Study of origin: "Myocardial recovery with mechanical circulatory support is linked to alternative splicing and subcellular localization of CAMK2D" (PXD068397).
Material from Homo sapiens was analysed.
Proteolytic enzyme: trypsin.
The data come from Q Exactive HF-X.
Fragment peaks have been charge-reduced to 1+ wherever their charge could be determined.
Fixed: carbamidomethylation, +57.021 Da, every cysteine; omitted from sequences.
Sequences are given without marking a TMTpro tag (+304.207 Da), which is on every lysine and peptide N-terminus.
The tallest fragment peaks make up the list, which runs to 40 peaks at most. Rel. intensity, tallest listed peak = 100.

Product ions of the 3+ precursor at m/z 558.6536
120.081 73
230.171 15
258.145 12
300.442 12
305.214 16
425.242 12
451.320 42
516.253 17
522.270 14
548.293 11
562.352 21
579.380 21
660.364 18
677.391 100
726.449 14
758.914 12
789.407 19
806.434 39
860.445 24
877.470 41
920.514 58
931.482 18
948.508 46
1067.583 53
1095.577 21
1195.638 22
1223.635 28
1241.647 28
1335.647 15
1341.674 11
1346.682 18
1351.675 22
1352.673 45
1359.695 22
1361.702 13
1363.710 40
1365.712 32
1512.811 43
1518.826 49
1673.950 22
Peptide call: RTDEAAFQK - 0.99
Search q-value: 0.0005
Protein match: Protein S100-A4 (S100A4, P26447)
Protein positions: 49-57
Measured neutral mass: 1672.939 Da
Residues whose order the peaks leave open: R1-D3
Marked peaks: 120.081 (Imm-F), 305.214 (intact tag), 451.320 (y1+), 548.293 (b7++), 579.380 (y2+), 660.364 (b3-NH3+), 677.391 (b3+), 726.449 (y3+), 789.407 (b4-NH3+), 806.434 (b4+), 860.445 (b5-NH3+), 877.470 (b5+), 920.514 (a6+), 931.482 (b6-NH3+), 948.508 (b6+), 1067.583 (a7+), 1095.577 (b7+), 1195.638 (y8-H2O+), 1223.635 (b8+), 1673.950 (precursor+)